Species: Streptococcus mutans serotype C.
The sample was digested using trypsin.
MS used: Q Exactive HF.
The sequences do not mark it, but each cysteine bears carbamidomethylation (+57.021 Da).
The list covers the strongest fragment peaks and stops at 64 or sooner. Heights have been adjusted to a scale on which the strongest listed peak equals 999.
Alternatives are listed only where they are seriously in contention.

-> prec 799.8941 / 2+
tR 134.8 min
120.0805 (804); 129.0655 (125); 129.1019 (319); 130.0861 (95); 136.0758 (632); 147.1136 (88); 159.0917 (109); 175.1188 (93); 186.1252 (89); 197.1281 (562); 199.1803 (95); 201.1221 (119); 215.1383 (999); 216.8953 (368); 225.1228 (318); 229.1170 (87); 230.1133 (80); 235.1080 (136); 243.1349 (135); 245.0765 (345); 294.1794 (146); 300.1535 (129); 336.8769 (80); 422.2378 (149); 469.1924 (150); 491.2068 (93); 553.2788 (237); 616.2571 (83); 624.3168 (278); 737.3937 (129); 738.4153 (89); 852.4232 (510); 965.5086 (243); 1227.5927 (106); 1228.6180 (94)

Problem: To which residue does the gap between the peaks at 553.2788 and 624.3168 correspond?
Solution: The spacing of 71.0380 matches alanine (A), whose residue mass is 71.0371.

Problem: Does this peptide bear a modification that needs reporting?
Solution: No reportable modification.

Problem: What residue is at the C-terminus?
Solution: K (lysine).

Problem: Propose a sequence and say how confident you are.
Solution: EIEDFIDLAMQFK (confidence 0.99)

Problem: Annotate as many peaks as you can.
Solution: 120.08: immonium F; 129.10: y1-H2O; 130.09: y1-NH3; 147.11: y1; 201.12: int(ID-CO); 215.14: a2; 225.12: b2-H2O; 229.12: int(ID); 243.13: b2; 245.08: int(ED); 294.18: y2; 300.15: int(DLA); 422.24: y3; 469.19: b4-H2O; 553.28: y4; 616.26: b5-H2O; 624.32: y5; 737.39: y6; 852.42: y7; 965.51: y8; 1227.59: y10

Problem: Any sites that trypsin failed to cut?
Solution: It has none.

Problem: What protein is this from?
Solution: Ornithine carbamoyltransferase (argF, Q8DVC9), residues 17 to 29.

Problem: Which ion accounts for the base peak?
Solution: What appears at m/z 215.1383 is a2, namely the first 2 residues (EI), charge 1+, minus CO.